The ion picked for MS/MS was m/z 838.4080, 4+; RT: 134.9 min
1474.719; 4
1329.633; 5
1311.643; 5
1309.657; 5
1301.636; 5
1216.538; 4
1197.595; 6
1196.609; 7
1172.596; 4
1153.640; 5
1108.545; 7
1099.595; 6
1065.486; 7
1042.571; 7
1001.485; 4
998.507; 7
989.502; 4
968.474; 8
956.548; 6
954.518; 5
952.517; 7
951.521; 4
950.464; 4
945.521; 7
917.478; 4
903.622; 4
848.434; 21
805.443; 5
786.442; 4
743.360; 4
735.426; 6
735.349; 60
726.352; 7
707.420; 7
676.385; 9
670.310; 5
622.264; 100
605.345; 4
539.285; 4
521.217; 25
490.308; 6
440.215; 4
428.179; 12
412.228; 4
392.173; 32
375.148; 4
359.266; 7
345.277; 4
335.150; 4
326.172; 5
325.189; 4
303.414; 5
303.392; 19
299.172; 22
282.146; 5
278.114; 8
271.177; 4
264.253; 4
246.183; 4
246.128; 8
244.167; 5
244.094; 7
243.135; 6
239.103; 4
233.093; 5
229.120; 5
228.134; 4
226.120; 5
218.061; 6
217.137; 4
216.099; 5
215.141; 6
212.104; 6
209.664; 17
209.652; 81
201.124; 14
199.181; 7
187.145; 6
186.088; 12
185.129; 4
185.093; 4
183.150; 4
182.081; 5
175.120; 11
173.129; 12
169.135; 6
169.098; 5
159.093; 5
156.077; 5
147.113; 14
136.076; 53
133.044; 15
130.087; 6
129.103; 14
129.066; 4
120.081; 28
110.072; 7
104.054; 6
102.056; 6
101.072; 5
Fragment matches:
ion	m/z
y1 +R	175.120
y2 +C[Carbamidomethyl]	335.150
y3 +G	392.173
y4 +E	521.217
y5 +T	622.264
y6 +I	735.349
y7 +L	848.434
y9 +GC[Carbamidomethyl]	1065.486
b2 +QG	186.088
b3 +L	299.172
b9	968.474
y3-NH3	375.148
b3-NH3	282.146
b9-H2O	950.464
b11-H2O	1196.609
b18-NH3(2+)	989.502
a1	101.072
a3	271.177
int(GA)	129.066
int(PS)	185.093
int(IT-CO)	187.145
int(DL-CO)	201.124
int(IT)	215.141
int(SQ)	216.099
int(GC[Carbamidomethyl])	218.061
int(VQ)	228.134
int(DL)	229.120
int(LE)	243.135
int(QD)	244.094
int(PSQD)	428.179
int(PSQDLE)	670.310
imm E	102.056
imm H	110.072
imm F	120.081
imm C(cam)	133.044
imm Y	136.076
First choice: QGLPSQDLEFVQFHPTGIYGAGC[Carbamidomethyl]LITEGC[Carbamidomethyl]R [high]
PTMs: carbamidomethylation on C23 and carbamidomethylation on C29
Elemental formula: C147H224N40O46S2
Explained intensity: 53%
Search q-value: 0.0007
Source protein: Succinate dehydrogenase [ubiquinone] flavoprotein subunit, mitochondrial (SdhA, Q94523)
Position in protein: 280-309
Measured neutral mass: 3349.603 Da
Stretches of unproven order: Q1-G2, P4-E9, F10-A21, G22-C23

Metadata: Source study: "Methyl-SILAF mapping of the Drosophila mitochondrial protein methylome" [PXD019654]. Sample from Drosophila melanogaster. The enzyme used for digestion was trypsin. The data were collected using HCD fragmentation.